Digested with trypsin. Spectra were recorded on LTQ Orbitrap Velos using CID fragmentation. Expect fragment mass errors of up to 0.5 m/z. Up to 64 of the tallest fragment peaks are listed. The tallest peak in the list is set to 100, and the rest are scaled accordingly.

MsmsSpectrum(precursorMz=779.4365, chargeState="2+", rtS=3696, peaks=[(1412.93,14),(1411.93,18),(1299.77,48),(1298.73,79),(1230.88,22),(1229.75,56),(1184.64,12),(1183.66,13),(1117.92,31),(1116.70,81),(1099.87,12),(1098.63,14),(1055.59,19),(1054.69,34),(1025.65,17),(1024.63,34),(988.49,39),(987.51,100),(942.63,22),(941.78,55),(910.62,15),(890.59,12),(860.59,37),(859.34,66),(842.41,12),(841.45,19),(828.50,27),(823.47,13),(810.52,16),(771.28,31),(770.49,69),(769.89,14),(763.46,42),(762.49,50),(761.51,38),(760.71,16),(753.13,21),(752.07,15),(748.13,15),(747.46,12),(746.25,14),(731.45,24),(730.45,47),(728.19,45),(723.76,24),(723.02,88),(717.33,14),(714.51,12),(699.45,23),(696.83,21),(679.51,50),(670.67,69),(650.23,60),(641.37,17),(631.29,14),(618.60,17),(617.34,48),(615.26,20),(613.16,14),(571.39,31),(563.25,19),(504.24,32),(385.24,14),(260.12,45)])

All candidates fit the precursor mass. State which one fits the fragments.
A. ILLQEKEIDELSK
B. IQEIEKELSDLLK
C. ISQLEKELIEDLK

Answer: C

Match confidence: firm
Labelled peaks: y8 987.51; y12²⁺ 723.02; y9 1116.70; b11 1298.73; precursor-H2O²⁺ 770.49; y7 859.34; y10 1229.75; b8 941.78; y11²⁺ 679.51; b11 13C 1299.77; y5 617.34; y6 730.45; y2 260.12; y8 13C 988.49; b9 1054.69; y4 504.24; b5 571.39; b7 828.50; y6 13C 731.45; b6 699.45; y10 13C 1230.88; b8 13C 942.63; y7-H2O 841.45; b9 13C 1055.59; b12 1411.93; b7-H2O 810.52; b12 13C 1412.93; y9-H2O 1098.63; b10 1183.66; y7-H2O 13C 842.41